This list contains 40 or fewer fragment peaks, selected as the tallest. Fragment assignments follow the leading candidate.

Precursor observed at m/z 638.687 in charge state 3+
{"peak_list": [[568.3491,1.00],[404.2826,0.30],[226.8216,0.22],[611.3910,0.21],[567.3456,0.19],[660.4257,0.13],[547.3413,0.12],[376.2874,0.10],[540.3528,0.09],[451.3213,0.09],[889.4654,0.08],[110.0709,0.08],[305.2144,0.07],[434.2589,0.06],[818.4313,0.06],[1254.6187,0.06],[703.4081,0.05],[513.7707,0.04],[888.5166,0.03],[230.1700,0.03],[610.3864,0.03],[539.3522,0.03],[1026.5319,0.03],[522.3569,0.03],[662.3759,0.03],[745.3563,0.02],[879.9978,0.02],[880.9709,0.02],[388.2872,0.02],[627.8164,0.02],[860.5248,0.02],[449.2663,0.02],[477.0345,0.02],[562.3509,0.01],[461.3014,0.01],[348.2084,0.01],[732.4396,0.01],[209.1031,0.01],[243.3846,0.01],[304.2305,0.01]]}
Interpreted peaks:
110.0709  immonium H
305.2144  tag ion
434.2589  b1
513.7707  y9++
547.3413  b2
627.8164  y11++
660.4257  b3
703.4081  y6
818.4313  y7
860.5248  a5
888.5166  b5
889.4654  y8
1026.5319  y9
1254.6187  y11
Top hit: [+304.2071]-ELIPMHADTVQISR (99%)
Modifications: a TMTpro tag on the N-terminus | Formula: C77[13C]7H141N21[15N]2O25S | Calculated mass: 1913.0365 Da | Bonds covered: 7 of 13 | Observed mass: 1913.039 Da | Order not fixed by the main ion series: P4-M5, T9-R14

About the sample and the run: Proteolysis was carried out with trypsin. Run on Orbitrap Fusion Lumos.